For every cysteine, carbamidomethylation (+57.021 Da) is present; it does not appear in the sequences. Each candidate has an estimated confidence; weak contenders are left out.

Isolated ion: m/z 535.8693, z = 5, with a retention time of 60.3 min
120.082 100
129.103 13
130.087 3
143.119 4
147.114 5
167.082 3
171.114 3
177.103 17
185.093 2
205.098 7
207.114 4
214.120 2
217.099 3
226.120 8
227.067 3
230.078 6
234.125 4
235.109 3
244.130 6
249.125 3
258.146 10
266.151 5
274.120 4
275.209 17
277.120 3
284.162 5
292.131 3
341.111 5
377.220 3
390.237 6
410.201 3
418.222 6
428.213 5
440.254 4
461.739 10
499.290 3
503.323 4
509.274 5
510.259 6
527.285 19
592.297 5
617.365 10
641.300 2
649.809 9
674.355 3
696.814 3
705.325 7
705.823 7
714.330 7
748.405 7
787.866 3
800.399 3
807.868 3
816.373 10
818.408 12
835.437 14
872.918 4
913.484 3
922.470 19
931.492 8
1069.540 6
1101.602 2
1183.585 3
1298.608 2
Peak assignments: y1 +K = 147.114; y2 +K = 275.209; y3 +D = 390.237; y4 +L = 503.323; y5 +N = 617.365; y6 +M = 748.405; y7 +S = 835.437; y7++ = 418.222; y8 +S = 922.470; y8++ = 461.739; y9 +F = 1069.540; y10 +N = 1183.585; y10++ = 592.297; y11 +D = 1298.608; y11++ = 649.809; y12++ +E = 714.330; y13++ +F = 787.866; y14++ +G = 816.373; y15++ +L = 872.918; b2 +DK = 244.130; b4 +PS = 428.213; b5 +V = 527.285; b6 +F = 674.355; b8 +SG = 818.408; b9 +L = 931.492; b11 +LG = 1101.602; y1-H2O = 129.103; y1-NH3 = 130.087; y11-NH3++ = 641.300; y12-H2O++ = 705.325; y12-NH3++ = 705.823; y14-NH3++ = 807.868; b2-H2O = 226.120; b4-H2O = 410.201; b5-H2O = 509.274; b5-NH3 = 510.259; b8-H2O = 800.399; b9-H2O = 913.484; a5 = 499.290; internal GL-CO = 143.119; internal PS-H2O = 167.082; internal GL = 171.114; internal GF-CO = 177.103; internal PS = 185.093; internal GF = 205.098; internal FS-CO = 207.114; internal FS-H2O = 217.099; internal DN = 230.078; internal FS = 235.109; internal FE-CO = 249.125; internal SGL = 258.146; internal PSV-H2O = 266.151; internal FSG-H2O = 274.120; internal FE = 277.120; internal PSV = 284.162; internal FSG = 292.131; imm(F) = 120.082
Top candidate: DKPSVFSGLLGFEDNFSSMNLDKK [99%]
Precursor mass error: +5.7 ppm; Matched intensity: 95%; Backbone bonds with an ion: 20 of 23; Organism: Homo sapiens; Neutral mass: 2674.310 Da; Order not fixed by the main ion series: D1-K2, P3-S4, S7-G8

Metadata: Sample: Homo sapiens. Peptides were generated by digestion with trypsin. Fragmentation by HCD.